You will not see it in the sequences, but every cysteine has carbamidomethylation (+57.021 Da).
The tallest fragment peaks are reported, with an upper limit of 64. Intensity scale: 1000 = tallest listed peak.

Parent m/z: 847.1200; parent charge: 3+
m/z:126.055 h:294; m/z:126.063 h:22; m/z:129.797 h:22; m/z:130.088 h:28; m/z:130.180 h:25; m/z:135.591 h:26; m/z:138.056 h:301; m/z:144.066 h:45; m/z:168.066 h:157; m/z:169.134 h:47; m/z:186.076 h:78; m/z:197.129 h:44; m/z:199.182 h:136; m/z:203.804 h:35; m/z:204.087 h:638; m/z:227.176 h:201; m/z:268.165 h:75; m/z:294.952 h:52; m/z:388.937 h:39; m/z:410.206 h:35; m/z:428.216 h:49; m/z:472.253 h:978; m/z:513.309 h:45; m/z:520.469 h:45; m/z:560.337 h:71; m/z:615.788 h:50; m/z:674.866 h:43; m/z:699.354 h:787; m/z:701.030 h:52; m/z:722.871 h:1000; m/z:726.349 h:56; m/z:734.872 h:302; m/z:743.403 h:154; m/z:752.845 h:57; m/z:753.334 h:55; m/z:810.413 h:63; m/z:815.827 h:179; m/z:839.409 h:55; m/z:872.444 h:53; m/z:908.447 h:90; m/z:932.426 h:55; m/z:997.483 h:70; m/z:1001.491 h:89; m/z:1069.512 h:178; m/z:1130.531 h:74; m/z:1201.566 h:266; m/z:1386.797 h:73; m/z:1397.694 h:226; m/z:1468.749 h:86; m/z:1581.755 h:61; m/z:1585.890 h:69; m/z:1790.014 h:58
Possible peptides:
#1 (+43.01)-MATLKEKLIAPVAEEEATVPNNK	0.90
Formula: C110H187N29O37S | Intensity explained: 47% | Cleavages seen: 8 of 22 | Protein's organism: Homo sapiens | Neutral mass: 2538.338 Da | Residues whose order the peaks leave open: M1-I9, P11-V12, A17-V19, P20-K23
Annotated peaks: 472.253 y4, 743.403 y7, 872.444 y8, 1001.491 y9, 1130.531 y10, 1201.566 y11, 1397.694 y13, 699.354 y13(2+), 1468.749 y14, 734.872 y14(2+), 130.088 y1-NH3, 428.216 y8-NH3(2+), 726.349 y14-NH3(2+), 169.134 internal PV-CO, 197.129 internal PV, 199.182 internal LI-CO, 227.176 internal LI, 268.165 internal APV

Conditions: The sample derives from Homo sapiens. Digest: trypsin. Fragment ions were generated by HCD.